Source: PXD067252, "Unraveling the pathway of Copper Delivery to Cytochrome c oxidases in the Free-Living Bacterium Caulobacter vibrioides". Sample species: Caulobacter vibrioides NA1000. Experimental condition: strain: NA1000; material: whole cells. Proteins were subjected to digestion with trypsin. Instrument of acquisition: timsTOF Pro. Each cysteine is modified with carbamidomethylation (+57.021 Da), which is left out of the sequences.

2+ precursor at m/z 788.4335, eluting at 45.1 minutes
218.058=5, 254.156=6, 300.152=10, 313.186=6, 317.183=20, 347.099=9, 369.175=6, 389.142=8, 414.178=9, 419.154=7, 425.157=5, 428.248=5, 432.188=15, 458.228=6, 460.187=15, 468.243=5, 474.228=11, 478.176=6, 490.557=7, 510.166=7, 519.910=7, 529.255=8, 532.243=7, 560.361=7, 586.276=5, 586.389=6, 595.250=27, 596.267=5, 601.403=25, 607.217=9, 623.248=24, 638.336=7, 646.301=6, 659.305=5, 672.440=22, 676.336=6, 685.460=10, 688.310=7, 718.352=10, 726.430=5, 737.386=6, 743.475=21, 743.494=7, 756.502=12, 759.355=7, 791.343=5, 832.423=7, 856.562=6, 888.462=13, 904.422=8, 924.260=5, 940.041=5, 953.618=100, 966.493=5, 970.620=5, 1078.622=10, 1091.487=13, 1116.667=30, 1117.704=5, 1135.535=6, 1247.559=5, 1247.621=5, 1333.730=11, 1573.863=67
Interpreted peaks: 601.403 (y5), 672.440 (y6), 743.475 (y7), 856.562 (y8), 953.618 (y9), 1116.667 (y10), 1333.730 (y12), 300.152 (b3), 460.187 (b4), 623.248 (b5), 904.422 (b8), 432.188 (a4), 595.250 (a5), 347.099 (int. EGC), 478.176 (int. GCYP), 510.166 (int. EGCY)
Proposed peptides:
  LEGCYPLAASLLLR (prob. 99%)
Modified residues: only the fixed ones
Molecular formula: C71H118N18O20S
Error: +2.2 ppm
Explained intensity: 45%
Backbone bonds with an ion: 8 of 13
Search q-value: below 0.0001
Species: Caulobacter vibrioides
Residues whose order the peaks leave open: L1-E2, S10-R14